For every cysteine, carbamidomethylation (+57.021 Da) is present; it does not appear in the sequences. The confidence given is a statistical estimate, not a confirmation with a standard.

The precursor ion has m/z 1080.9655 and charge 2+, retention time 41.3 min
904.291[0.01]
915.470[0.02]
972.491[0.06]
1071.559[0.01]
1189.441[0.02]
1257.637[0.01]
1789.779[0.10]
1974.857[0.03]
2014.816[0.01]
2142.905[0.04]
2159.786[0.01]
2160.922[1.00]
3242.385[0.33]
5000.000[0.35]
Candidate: ADGQPCCDWVGPSGSGHFVK
Reliability: fairly confident, 90%
Modifications: only the fixed ones | Formula: C92H133N27O30S2 | Precursor error: +0.5 ppm | Intensity explained: 63% | Bonds covered: 7 of 19 | Neutral mass: 2159.916 Da
What each peak is: 904.291 = b8; 915.470 = y9; 972.491 = y10; 1071.559 = y11; 1189.441 = b10; 1257.637 = y12; 1789.779 = y16; 1974.857 = y18; 2014.816 = b19; 2160.922 = parent

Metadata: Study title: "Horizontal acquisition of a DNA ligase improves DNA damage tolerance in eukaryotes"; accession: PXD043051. The biological source of the sample is Adineta vaga. Conditions of this sample: material: whole animal soluble protein extract. The sample was digested using trypsin. Instrument of acquisition: timsTOF Pro.